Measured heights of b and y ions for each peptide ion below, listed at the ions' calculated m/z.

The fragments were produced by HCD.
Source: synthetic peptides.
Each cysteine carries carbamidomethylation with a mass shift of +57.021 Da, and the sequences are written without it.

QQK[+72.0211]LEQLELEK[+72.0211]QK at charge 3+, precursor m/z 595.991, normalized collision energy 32
picco 147.113: 100.0 <y1+>
picco 229.124: 25.4 <b3++>
picco 257.124: 41.1 <b2+>
picco 275.171: 11.0 <y2+>
picco 285.666: 3.3 <b4++>
picco 350.187: 18.9 <b5++>
picco 457.241: 31.0 <b3+>
picco 475.287: 61.3 <y3+>
picco 570.325: 12.7 <b4+>
picco 604.330: 35.2 <y4+>
picco 656.343: 6.8 <b10++>
picco 665.367: 14.5 <y10++>
picco 699.367: 23.4 <b5+>
picco 717.414: 63.0 <y5+>
picco 827.426: 24.1 <b6+>
picco 846.457: 61.2 <y6+>
picco 940.510: 10.3 <b7+>
picco 959.541: 7.9 <y7+>
picco 1069.552: 11.7 <b8+>
picco 1087.599: 1.4 <y8+>
picco 1311.679: 8.7 <b10+>

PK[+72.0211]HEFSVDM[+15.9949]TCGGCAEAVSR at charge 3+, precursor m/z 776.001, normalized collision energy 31
picco 175.119: 92.3 <y1+>
picco 262.151: 100.0 <y2+>
picco 298.176: 27.2 <b2+>
picco 356.177: 14.4 <b5++>
picco 361.219: 30.9 <y3+>
picco 399.693: 13.1 <b6++>
picco 425.198: 5.2 <y8++>
picco 432.257: 56.0 <y4+>
picco 435.235: 17.2 <b3+>
picco 506.740: 78.4 <b8++>
picco 561.299: 70.1 <y5+>
picco 564.278: 45.4 <b4+>
picco 580.258: 24.5 <b9++>
picco 630.782: 36.3 <b10++>
picco 632.336: 89.7 <y6+>
picco 711.346: 49.6 <b5+>
picco 798.378: 26.6 <b6+>
picco 847.834: 2.9 <b14++>
picco 849.388: 52.6 <y8+>
picco 881.863: 4.3 <y16++>
picco 897.446: 24.2 <b7+>
picco 906.410: 70.9 <y9+>
picco 946.385: 0.5 <y17++>
picco 1012.473: 45.4 <b8+>
picco 1032.927: 4.1 <b18++>
picco 1066.440: 0.5 <y10+>
picco 1159.509: 2.9 <b9+>
picco 1260.557: 3.7 <b10+>
picco 1429.550: 3.1 <y13+>
picco 1477.609: 1.9 <b12+>

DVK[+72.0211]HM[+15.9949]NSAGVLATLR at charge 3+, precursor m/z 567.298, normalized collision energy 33
picco 175.119: 24.8 <y1+>
picco 215.103: 5.1 <b2+>
picco 287.190: 1.8 <y5++>
picco 288.203: 100.0 <y2+>
picco 389.251: 14.1 <y3+>
picco 407.182: 2.7 <b6++>
picco 415.219: 1.3 <b3+>
picco 450.698: 8.6 <b7++>
picco 460.288: 42.3 <y4+>
picco 486.216: 1.8 <b8++>
picco 514.727: 1.4 <b9++>
picco 552.278: 3.8 <b4+>
picco 573.372: 59.4 <y5+>
picco 643.338: 5.7 <y12++>
picco 672.440: 8.2 <y6+>
picco 699.313: 3.8 <b5+>
picco 729.462: 49.7 <y7+>
picco 743.396: 2.8 <y13++>
picco 800.499: 15.1 <y8+>
picco 813.356: 4.0 <b6+>
picco 900.388: 3.5 <b7+>
picco 971.425: 2.3 <b8+>
picco 1001.574: 1.7 <y10+>
picco 1028.447: 16.3 <b9+>
picco 1127.515: 5.3 <b10+>
picco 1148.609: 1.2 <y11+>

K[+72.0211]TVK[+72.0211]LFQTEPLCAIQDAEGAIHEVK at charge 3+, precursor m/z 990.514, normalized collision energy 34
picco 147.113: 36.2 <y1+>
picco 201.123: 33.5 <b3++>
picco 246.181: 13.3 <y2+>
picco 302.171: 58.5 <b2+>
picco 375.224: 24.7 <y3+>
picco 401.239: 56.3 <b3+>
picco 512.283: 100.0 <y4+>
picco 601.356: 40.1 <b4+>
picco 625.367: 27.3 <y5+>
picco 714.440: 40.5 <b5+>
picco 753.425: 53.1 <y7+>
picco 861.508: 15.4 <b6+>
picco 882.468: 41.5 <y8+>
picco 953.505: 51.8 <y9+>
picco 989.567: 19.7 <b7+>
picco 1068.532: 63.6 <y10+>
picco 1196.591: 71.2 <y11+>
picco 1219.657: 15.4 <b9+>
picco 1309.675: 44.9 <y12+>
picco 1380.712: 43.8 <y13+>

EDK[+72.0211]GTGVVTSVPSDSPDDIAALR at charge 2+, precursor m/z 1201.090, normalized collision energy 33
picco 175.119: 16.9 <y1+>
picco 445.193: 9.8 <b3+>
picco 543.361: 24.1 <y5+>
picco 658.388: 12.2 <y6+>
picco 759.352: 8.8 <b7+>
picco 870.468: 9.8 <y8+>
picco 871.452: 9.9 <y17++>
picco 957.500: 27.8 <y9+>
picco 1256.612: 100.0 <y12+>
picco 1442.712: 15.4 <y14+>
picco 1444.680: 11.8 <b14+>
picco 1543.760: 17.4 <y15+>
picco 1642.828: 8.1 <y16+>

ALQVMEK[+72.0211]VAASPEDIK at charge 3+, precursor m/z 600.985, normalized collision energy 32
picco 147.113: 40.6 <y1+>
picco 185.128: 41.1 <b2+>
picco 260.197: 37.1 <y2+>
picco 301.163: 12.2 <y5++>
picco 313.187: 62.7 <b3+>
picco 344.679: 17.2 <y6++>
picco 375.224: 26.8 <y3+>
picco 380.198: 8.3 <y7++>
picco 412.255: 35.7 <b4+>
picco 436.731: 5.0 <b7++>
picco 486.265: 16.3 <b8++>
picco 504.266: 6.7 <y4+>
picco 521.784: 11.9 <b9++>
picco 565.309: 13.0 <y10++>
picco 649.345: 11.9 <b12++>
picco 672.339: 34.7 <b6+>
picco 688.351: 74.9 <y6+>
picco 695.350: 1.6 <y12++>
picco 744.884: 1.3 <y13++>
picco 759.388: 81.2 <y7+>
picco 830.425: 100.0 <y8+>
picco 872.455: 22.9 <b7+>
picco 929.494: 26.9 <y9+>
picco 971.523: 3.5 <b8+>
picco 1113.597: 1.1 <b10+>
picco 1258.652: 11.2 <y11+>
picco 1389.693: 3.8 <y12+>

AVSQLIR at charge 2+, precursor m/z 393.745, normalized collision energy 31
picco 171.113: 25.7 <b2+>
picco 175.119: 15.4 <y1+>
picco 258.145: 1.5 <b3+>
picco 265.176: 0.7 <y4++>
picco 288.203: 20.6 <y2+>
picco 308.692: 1.8 <y5++>
picco 358.227: 1.7 <y6++>
picco 386.203: 0.8 <b4+>
picco 401.287: 15.3 <y3+>
picco 499.287: 1.1 <b5+>
picco 529.346: 9.2 <y4+>
picco 612.372: 0.6 <b6+>
picco 616.378: 100.0 <y5+>
picco 715.446: 2.6 <y6+>